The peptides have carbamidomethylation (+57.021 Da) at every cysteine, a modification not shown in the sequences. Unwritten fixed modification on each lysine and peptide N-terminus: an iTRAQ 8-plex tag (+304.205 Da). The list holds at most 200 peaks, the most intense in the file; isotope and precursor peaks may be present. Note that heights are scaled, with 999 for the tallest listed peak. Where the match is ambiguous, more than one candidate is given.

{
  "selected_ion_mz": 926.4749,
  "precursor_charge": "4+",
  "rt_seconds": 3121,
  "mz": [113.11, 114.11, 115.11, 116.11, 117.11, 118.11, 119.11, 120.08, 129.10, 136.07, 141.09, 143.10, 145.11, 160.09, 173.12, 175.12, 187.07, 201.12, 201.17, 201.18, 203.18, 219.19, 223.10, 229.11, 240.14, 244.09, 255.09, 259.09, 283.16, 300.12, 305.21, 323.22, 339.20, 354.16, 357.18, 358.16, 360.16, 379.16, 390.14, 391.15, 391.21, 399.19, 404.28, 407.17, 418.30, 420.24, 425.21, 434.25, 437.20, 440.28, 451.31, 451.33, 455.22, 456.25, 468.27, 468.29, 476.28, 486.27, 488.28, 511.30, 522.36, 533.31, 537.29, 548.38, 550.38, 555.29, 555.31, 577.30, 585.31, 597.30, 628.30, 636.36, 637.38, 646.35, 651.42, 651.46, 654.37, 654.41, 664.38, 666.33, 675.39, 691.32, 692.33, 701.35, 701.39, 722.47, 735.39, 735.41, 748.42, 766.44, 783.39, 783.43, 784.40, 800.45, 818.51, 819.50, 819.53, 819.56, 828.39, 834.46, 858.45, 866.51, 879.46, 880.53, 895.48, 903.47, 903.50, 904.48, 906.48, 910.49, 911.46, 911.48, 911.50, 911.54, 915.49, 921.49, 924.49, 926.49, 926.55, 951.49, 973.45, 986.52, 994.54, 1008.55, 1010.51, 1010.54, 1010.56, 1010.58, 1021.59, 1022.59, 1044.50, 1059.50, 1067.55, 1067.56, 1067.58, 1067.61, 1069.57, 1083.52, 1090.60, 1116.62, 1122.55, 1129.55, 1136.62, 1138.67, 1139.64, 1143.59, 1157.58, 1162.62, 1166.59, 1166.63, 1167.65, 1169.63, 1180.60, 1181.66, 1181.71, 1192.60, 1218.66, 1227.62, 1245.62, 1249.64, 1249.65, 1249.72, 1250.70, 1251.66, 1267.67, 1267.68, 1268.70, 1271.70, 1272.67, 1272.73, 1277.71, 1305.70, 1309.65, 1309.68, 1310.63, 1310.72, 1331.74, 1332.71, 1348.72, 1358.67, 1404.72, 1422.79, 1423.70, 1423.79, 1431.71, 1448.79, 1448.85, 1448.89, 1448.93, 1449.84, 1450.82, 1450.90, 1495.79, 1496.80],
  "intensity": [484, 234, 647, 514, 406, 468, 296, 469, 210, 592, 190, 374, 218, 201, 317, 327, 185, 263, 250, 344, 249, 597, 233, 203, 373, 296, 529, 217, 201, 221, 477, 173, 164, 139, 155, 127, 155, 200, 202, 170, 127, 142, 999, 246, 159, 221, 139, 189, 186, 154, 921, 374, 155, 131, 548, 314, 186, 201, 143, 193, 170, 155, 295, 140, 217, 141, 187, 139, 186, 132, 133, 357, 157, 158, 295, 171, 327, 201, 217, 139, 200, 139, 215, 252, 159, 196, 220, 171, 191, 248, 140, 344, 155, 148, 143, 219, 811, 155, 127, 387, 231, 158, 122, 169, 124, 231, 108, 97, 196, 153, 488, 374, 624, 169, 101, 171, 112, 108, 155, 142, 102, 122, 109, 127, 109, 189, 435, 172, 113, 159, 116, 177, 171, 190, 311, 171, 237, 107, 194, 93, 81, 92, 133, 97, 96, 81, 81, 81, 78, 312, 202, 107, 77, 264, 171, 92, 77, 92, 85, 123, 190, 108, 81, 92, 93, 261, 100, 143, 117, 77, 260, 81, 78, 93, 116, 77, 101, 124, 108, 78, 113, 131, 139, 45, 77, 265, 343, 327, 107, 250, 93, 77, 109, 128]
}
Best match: YSVEQVGVTVEFYGGELNGVSYSDPATVK
Estimated confidence: confident
Calculated mass: 3701.8926 Da | Precursor error: -6.0 ppm | Intensity explained: 29% | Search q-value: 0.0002 | Measured neutral mass: 3701.870 Da
Marked peaks: 113.11 tag reporter | 114.11 tag reporter | 115.11 tag reporter | 116.11 tag reporter | 117.11 tag reporter | 118.11 tag reporter | 119.11 tag reporter | 136.07 immonium Y | 244.09 int. GGE | 300.12 int. SDP | 357.18 int. VEQ | 437.20 int. VSYS | 440.28 a1 | 451.31 y1 | 456.25 int. VEQV | 468.27 b1 | 511.30 y7 2+ | 537.29 b2-H2O | 550.38 y2 | 555.31 b2 | 636.36 b3-H2O | 651.42 y3 | 654.37 b3 | 722.47 y4 | 783.43 b4 | 819.53 y5 | 911.48 b5 | 1010.54 b6 | 1021.59 y7 | 1067.56 b7 | 1166.63 b8 | 1249.65 b9-H2O | 1267.68 b9 | 1271.70 y9 | 1309.68 y22-H2O 2+ | 1348.72 b10-H2O | 1495.79 b11 | 1496.80 b11 iso1

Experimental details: Sample origin: Arachis hypogaea. Sample details: run type: fraction series; material: shell; extract: high-pH reversed-phase peptide fraction; itraq channels: mixed treatment conditions. The digestion used trypsin. Instrument | TripleTOF 5600.